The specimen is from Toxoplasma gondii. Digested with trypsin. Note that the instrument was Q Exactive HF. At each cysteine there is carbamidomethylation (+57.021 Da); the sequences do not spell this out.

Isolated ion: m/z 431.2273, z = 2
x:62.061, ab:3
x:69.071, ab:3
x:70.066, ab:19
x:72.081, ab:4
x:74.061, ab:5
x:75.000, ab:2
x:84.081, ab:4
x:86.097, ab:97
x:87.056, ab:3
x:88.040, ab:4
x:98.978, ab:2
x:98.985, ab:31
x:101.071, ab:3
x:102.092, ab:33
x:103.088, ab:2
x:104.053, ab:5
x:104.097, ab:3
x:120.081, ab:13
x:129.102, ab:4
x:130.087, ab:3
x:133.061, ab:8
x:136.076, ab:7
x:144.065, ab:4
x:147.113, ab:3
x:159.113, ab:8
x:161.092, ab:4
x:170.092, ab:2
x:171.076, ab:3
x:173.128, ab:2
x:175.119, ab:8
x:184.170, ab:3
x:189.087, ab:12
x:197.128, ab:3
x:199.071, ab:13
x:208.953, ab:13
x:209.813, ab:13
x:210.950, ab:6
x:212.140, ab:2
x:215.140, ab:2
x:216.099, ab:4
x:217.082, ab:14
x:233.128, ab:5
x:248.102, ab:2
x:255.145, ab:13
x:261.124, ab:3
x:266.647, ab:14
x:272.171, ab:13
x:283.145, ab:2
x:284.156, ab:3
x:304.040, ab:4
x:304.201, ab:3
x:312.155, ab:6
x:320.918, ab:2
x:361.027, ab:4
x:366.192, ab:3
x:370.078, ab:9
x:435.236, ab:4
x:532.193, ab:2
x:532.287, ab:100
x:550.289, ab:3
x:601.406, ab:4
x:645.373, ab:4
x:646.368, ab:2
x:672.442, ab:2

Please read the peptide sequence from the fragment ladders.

A neutral mass of 860.440 Da follows from the precursor at m/z 431.2273 with charge 2+.

y ions in order from the C-terminus, measured from water plus a proton (19.018):
y1 175.119: +156.101 = R
y2 272.171: +97.052 = P
y3 435.236: +163.065 = Y
y4 532.287: +97.051 = P
y5 645.373: +113.086 = L/I
From: last y ion; to: whole peptide (MH+); difference: 216.07 = possibly D + T, or E + S (order not shown)

These steps get as far as {216.07}LPYPR, leaving the gaps open. Any L could be I.

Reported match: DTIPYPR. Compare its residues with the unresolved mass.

- DT: calculated 216.075, observed 216.07
Calculated mass 860.439 Da; observed 860.440 Da.

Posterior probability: 95%
Assignments:
y1	175.119
y2	272.171
y3	435.236
y4	532.287
y4(2+)	266.647
y5	645.373
b2	217.082
y2-NH3	255.145
b2-H2O	199.071
b3-H2O	312.155
a1	88.040
a2	189.087
int(TI-H2O)	197.128
int(TI)	215.140
int(PY-CO)	233.128
int(PY)	261.124
imm. P	70.066
imm. T	74.061
imm. L/I	86.097
imm. Y	136.076